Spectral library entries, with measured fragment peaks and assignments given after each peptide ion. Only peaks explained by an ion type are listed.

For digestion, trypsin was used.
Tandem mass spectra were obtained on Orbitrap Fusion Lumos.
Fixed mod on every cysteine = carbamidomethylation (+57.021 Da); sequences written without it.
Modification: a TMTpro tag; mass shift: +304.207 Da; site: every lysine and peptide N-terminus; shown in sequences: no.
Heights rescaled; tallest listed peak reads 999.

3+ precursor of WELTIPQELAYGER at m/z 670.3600
175.118   76 (y1), 197.128   47 (int LT-H2O), 198.123   75 (int PQ-CO), 215.138   14 (int LT), 226.118   248 (int PQ)
258.108   32 (int QE), 305.214   42 (tag ion), 314.170   22 (int ELA), 344.156   41 (y3-NH3), 355.160   287 (int PQE)
361.182   92 (y3), 463.297   66 (a1), 468.244   74 (int IPQE), 474.231   63 (y8-H2O^2), 491.292   262 (b1)
507.219   42 (y4-NH3), 523.250   100 (y9-NH3^2), 524.245   187 (y4), 531.763   155 (y9^2), 592.340   42 (a2)
595.282   269 (y5), 620.334   667 (b2), 702.339   18 (int PQELAY), 705.423   51 (a3), 708.365   290 (y6)
733.419   404 (b3), 806.471   71 (a4), 816.455   704 (b4-H2O), 819.395   43 (y7-H2O), 834.466   623 (b4)
837.407   429 (y7), 919.555   44 (a5), 929.538   126 (b5-H2O), 947.554   103 (b5), 948.440   130 (y8-NH3)
965.466   233 (y8), 1044.504   22 (y9-H2O), 1045.496   34 (y9-NH3), 1062.518   999 (y9), 1175.601   20 (y10)
Assignment confidence: confident

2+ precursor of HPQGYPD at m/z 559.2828
136.076   36 (imm Y), 198.124   21 (int PQ-CO), 226.118   94 (int PQ), 231.097   478 (y2), 283.140   167 (int PQG)
305.214   52 (tag ion), 349.150   13 (int QGY), 354.194   21 (b4-NH3^2), 362.707   487 (b4^2), 394.161   24 (y3)
414.278   285 (a1), 442.273   999 (b1), 444.238   41 (b5^2), 446.203   67 (int PQGY), 539.324   17 (b2)
639.388   20 (a3), 667.384   48 (b3), 676.294   25 (y6), 696.409   14 (a4), 724.406   95 (b4)
859.473   104 (a5), 887.469   60 (b5)
Assignment confidence: fairly confident

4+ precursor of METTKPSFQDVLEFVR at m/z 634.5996
120.081   162 (imm F), 167.081   62 (int PS-H2O), 175.118   84 (y1), 185.091   61 (int PS), 243.134   29 (int LE)
244.092   46 (int QD), 257.161   40 (y2-NH3), 276.133   26 (int FQ), 305.214   201 (tag ion), 391.161   28 (int FQD)
404.230   37 (y3-NH3), 408.259   23 (a1), 421.255   126 (y3), 436.254   147 (b1), 460.218   45 (int PSFQ)
550.297   196 (y4), 565.296   149 (b2), 575.245   111 (int PSFQD), 591.342   78 (b5-H2O^2), 600.350   999 (b5^2)
663.381   410 (y5), 666.343   62 (b3), 683.387   87 (b7-H2O^2), 692.392   88 (b7^2), 749.381   35 (b4-H2O)
762.449   164 (y6), 765.926   52 (b8^2), 767.393   39 (b4), 877.475   251 (y7), 887.469   141 (b10^2)
988.509   53 (y8-NH3), 1005.533   110 (y8), 1152.605   44 (y9), 1222.618   23 (y10-NH3), 1239.637   35 (y10)
1336.682   62 (y11)
Assignment confidence: confident